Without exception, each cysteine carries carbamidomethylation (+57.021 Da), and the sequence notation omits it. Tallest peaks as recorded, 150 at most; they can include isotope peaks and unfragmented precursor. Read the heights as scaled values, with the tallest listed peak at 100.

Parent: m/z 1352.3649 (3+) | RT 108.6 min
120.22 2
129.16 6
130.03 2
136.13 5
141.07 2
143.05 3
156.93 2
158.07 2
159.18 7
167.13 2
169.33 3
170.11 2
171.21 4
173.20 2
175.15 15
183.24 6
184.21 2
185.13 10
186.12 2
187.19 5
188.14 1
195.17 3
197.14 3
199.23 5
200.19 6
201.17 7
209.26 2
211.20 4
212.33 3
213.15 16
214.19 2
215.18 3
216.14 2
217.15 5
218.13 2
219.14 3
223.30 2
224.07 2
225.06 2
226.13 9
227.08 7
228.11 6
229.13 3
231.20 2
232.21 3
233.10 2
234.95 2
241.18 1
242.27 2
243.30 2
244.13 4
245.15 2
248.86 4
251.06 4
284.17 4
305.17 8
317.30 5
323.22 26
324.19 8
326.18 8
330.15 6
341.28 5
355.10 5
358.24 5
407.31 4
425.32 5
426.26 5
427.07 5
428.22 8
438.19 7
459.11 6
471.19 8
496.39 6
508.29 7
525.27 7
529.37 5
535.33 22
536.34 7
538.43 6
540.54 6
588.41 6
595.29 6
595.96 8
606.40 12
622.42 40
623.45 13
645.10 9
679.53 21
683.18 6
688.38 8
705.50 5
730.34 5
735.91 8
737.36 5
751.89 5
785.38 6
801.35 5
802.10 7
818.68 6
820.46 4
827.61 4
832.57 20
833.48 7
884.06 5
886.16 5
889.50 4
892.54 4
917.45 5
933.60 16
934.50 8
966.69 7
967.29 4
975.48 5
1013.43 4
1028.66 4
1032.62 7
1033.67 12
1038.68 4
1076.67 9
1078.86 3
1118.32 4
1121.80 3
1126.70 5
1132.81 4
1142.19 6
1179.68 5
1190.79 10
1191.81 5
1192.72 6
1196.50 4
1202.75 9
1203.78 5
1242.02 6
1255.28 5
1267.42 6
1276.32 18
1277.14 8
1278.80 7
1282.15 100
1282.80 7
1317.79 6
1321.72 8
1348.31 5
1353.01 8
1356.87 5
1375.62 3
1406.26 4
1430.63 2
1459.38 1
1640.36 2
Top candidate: VLPPQPDAPEEDLVSLIYFYEANHDAVVTPLPPPVGR
Probability: 0.90
Calculated mass: 4054.0728 Da
Precursor error: +0.0 ppm
Explained intensity: 24%
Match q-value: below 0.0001
Residues whose order the peaks leave open: V1-L2, P6-H24, A26-V27, P30-L31, P34-V35
Peak identities:
136.13  imm(Y)
158.07  y1-NH3
175.15  y1
185.13  a2
195.17  b2-H2O
213.15  b2
232.21  y2
407.31  b4
428.22  y4
525.27  y5
535.33  b5
536.34  b5 M+1
622.42  y6
623.45  y6 M+1
645.10  b12++ or y18+++
832.57  y8
833.48  y8 M+1
933.60  y9
934.50  y9 M+1
1032.62  y10
1202.75  y12
1203.78  y12 M+1
1317.79  y13

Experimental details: Sample origin: Mycolicibacterium smegmatis. Experimental condition: material: whole cells; medium: Middlebrook 7H9; time: mid-exponential phase (OD600 0.8); genotype: wild type. Proteins were cut into peptides with trypsin. Source instrument: Orbitrap Fusion. Fragment tolerance: 0.5 m/z.